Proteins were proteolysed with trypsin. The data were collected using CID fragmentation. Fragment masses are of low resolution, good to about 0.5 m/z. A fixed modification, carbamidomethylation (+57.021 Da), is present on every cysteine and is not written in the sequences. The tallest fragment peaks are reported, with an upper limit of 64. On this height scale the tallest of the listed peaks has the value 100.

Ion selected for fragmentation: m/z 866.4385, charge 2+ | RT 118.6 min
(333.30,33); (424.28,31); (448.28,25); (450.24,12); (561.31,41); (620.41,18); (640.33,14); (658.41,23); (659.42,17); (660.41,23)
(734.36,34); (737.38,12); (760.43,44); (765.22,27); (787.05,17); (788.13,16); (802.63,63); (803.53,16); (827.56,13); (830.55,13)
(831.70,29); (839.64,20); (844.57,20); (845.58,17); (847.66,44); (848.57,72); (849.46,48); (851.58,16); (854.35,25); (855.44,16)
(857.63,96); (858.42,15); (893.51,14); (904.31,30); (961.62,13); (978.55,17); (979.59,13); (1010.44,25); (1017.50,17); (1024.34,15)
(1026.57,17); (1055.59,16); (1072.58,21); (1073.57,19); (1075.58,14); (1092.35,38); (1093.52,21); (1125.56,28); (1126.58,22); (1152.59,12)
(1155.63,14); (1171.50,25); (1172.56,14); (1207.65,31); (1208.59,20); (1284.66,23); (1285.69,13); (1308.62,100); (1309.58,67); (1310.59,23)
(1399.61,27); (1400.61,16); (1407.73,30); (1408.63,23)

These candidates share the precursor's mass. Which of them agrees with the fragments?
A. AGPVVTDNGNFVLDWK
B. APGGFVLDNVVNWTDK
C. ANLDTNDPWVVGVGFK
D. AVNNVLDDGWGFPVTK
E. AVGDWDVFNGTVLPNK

Candidate A.

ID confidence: 0.99
Peak annotations:
m/z 333.30: y_2
m/z 424.28: b_5
m/z 448.28: y_3
m/z 561.31: y_4
m/z 640.33: b_7
m/z 660.41: y_5
m/z 737.38: b_8-NH3
m/z 802.63: y_14 2+
m/z 857.63: precursor-H2O 2+
m/z 978.55: y_8
m/z 979.59: y_8 M+1
m/z 1055.59: b_11-NH3
m/z 1072.58: b_11
m/z 1075.58: y_9-NH3
m/z 1092.35: y_9
m/z 1093.52: y_9 M+1
m/z 1171.50: b_12
m/z 1172.56: b_12 M+1
m/z 1207.65: y_10
m/z 1208.59: y_10 M+1
m/z 1284.66: b_13
m/z 1285.69: b_13 M+1
m/z 1308.62: y_11
m/z 1309.58: y_11 M+1
m/z 1399.61: b_14
m/z 1400.61: b_14 M+1
m/z 1407.73: y_12
m/z 1408.63: y_12 M+1